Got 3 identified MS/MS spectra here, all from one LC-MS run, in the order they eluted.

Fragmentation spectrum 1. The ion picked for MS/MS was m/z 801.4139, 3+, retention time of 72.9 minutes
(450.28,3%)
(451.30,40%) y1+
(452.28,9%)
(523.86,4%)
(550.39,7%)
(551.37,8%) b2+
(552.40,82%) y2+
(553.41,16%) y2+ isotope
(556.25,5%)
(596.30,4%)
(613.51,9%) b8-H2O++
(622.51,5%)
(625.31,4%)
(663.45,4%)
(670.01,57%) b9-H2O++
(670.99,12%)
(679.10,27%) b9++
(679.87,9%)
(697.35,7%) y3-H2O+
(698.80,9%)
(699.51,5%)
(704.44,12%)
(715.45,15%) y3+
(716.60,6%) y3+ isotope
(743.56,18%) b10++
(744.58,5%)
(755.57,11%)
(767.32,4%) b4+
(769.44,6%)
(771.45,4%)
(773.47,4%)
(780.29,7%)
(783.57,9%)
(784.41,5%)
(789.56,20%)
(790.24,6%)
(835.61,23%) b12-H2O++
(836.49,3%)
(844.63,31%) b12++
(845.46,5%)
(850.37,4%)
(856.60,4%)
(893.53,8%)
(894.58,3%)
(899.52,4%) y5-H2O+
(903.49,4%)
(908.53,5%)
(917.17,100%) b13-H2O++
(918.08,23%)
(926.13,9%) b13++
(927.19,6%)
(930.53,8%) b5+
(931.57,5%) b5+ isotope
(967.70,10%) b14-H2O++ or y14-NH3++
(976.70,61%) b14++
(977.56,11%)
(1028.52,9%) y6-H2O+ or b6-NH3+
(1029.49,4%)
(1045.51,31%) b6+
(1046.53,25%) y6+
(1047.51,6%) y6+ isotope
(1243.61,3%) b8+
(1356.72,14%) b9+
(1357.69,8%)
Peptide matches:
1. (tmtpro)-FVTDYDPTIEDSYTK(tmtpro) - 0.99
Calculated monoisotopic mass: 2401.2186 Da
Mass error: +0.5 ppm
Matched intensity: 71%
Protein match: Ras-related protein R-Ras2 (RRAS2, P62070)
Residues: 39-53
Species: Homo sapiens
Order taken from the database: F1-V2, T3-D4, P7-T8, D11-S12

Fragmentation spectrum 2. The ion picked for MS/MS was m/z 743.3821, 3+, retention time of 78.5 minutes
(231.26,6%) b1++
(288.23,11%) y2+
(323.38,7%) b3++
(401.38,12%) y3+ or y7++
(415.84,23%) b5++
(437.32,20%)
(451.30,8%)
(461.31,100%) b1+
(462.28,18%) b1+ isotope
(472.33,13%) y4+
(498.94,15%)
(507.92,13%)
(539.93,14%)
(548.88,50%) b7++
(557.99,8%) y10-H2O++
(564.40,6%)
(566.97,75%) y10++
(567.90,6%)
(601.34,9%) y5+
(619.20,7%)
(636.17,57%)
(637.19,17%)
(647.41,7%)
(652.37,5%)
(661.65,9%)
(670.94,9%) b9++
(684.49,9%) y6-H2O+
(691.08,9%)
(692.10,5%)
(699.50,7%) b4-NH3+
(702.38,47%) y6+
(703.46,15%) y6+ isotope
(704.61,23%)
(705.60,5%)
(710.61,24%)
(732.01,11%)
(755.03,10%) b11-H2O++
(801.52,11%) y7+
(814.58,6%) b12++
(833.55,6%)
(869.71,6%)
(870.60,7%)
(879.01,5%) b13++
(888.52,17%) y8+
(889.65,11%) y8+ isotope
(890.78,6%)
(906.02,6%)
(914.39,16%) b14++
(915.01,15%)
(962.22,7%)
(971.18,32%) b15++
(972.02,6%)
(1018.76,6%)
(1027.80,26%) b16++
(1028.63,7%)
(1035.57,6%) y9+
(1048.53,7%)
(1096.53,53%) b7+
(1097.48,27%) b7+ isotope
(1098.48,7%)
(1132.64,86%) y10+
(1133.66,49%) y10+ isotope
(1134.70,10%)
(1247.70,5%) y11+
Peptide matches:
1. (tmtpro)-RPSANC(triox)DPFSVTEALIR - 0.90
Calculated monoisotopic mass: 2227.1228 Da
Mass error: +0.8 ppm
Matched intensity: 69%
Protein match: Glutamine synthetase (GLUL, P15104)
Residues: 341-357
Species: Homo sapiens
Order taken from the database: P2-S3, A4-N5

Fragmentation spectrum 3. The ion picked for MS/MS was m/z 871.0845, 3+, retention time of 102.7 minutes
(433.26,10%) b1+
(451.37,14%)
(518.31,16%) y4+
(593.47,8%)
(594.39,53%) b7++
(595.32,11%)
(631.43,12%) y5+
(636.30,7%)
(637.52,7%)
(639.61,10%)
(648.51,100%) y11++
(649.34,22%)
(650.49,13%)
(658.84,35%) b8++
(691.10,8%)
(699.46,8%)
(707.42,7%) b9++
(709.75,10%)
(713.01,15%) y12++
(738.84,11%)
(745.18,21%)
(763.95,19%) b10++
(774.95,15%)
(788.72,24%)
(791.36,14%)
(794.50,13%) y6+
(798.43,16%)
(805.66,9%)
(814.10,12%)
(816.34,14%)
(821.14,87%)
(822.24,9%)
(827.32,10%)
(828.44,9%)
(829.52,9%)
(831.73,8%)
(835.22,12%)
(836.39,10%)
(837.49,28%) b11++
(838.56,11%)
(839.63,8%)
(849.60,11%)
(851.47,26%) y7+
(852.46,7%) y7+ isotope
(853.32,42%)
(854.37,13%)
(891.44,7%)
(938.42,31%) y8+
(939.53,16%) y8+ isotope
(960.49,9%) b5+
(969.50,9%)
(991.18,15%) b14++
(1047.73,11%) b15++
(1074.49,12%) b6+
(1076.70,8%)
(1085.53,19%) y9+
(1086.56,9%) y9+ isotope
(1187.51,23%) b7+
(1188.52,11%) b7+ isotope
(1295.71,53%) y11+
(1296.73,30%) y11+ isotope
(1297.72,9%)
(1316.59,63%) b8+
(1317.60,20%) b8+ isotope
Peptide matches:
1. (tmtpro)-QC(cam)C(triox)ESNLEPLFSGYIETLR - 0.85
2. none of these - 0.15
Calculated monoisotopic mass: 2610.2266 Da
Mass error: +1.9 ppm
Matched intensity: 56%
Order taken from the database: C2-S5, E16-R19

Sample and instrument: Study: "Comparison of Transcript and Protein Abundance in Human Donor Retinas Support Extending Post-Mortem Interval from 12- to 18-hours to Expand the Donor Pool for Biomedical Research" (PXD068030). The sample was sourced from Homo sapiens. The study tested whether extending the post-mortem interval from 12 to 18 hours changes transcript and protein abundance in human donor retinas. Paired eyes from 7 donors were used: the right eye retina was preserved at 12 hours and the left eye at 18 hours. Proteins were measured by TMTpro 16-plex quantitative proteomics, with all samples in one multiplex split into high-pH fractions. Recorded for this sample: material: retina (macular punch inferior to fovea); mixed in multiplex: post-mortem interval 12 h and 18 h, 7 donors; fraction: high pH fraction 23% acetonitrile. Digestion protease: trypsin. Instrument: Orbitrap Eclipse (fragmentation by CID). Fragment tolerance: 0.5 m/z.